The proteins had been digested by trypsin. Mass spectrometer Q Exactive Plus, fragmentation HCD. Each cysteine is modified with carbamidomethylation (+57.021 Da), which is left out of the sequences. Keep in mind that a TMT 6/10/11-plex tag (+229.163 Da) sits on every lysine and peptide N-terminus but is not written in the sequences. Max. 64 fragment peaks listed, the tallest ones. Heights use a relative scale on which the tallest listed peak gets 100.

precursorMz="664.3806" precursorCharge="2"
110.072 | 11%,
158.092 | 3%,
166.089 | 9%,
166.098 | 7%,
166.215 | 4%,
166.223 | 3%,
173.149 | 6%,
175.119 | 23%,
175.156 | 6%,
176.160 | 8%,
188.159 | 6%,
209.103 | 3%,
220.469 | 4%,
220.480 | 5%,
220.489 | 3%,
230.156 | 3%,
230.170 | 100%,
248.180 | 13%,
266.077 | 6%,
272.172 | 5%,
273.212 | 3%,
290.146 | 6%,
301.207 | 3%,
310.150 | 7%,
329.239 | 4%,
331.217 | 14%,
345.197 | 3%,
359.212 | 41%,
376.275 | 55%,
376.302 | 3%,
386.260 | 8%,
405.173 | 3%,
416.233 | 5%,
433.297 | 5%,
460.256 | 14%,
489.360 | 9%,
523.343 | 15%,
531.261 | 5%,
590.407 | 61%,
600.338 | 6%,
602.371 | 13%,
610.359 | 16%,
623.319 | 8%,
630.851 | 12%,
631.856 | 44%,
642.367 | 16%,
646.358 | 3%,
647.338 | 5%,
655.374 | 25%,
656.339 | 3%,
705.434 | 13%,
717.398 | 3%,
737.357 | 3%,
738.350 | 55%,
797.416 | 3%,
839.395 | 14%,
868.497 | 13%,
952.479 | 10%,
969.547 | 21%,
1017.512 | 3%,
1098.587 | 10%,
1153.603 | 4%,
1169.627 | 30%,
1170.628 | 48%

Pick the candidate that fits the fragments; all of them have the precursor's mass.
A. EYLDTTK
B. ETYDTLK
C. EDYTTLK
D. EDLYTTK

Final answer: B, ETYDTLK.

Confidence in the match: 99%
Fragment matches: 376.275 is y1 | 489.360 is y2 | 590.407 is y3 | 705.434 is y4 | 868.497 is y5 | 969.547 is y6 | 359.212 is b1 | 460.256 is b2 | 623.319 is b3 | 738.350 is b4 | 839.395 is b5 | 952.479 is b6 | 331.217 is a1 | 655.374 is parent-H2O^2+ | 230.170 is cleaved tag